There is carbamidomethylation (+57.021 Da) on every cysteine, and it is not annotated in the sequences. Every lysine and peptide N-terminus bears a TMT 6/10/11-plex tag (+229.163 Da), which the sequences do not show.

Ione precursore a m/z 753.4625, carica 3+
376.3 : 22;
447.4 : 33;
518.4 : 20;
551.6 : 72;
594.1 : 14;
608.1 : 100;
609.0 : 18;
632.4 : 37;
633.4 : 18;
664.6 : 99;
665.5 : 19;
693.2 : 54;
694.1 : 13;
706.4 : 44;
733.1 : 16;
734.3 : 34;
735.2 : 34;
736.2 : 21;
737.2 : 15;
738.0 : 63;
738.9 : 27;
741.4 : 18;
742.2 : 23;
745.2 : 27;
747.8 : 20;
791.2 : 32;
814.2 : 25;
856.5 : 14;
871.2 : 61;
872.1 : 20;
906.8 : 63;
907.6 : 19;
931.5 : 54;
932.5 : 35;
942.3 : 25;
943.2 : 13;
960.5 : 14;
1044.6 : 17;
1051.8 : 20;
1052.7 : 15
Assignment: KQSLGELIGT[+27.9949]LNAAK (very likely)
Modified residues: formylation on T10
Calculated mass: 2257.3614 Da
Share of listed intensity explained: 60%
Backbone bonds with an ion: 8 of 14
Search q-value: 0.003
Species: Homo sapiens
Precursor neutral mass: 2257.366 Da
Peak assignments: b7++ = 608.1, b8++ = 664.6, b6++ = 551.6, b13++ = 906.8, b12++ = 871.2, b9++ = 693.2, y7 = 931.5, y4 = 632.4, y7 13C = 932.5, y2 = 447.4, b11++ = 814.2, b14++ = 942.3, y1 = 376.3, precursor-H2O+++ = 747.8, y3 = 518.4, y4 13C = 633.4, y8 = 1044.6, y6-H2O = 856.5

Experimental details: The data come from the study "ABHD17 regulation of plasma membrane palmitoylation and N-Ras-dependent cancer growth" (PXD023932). The sample derives from Homo sapiens. Sample conditions: strain: OCI-AML3; material: cells. Cleaved with trypsin. Fragmentation mode: CID. Fragment masses are of low resolution, good to about 0.5 m/z.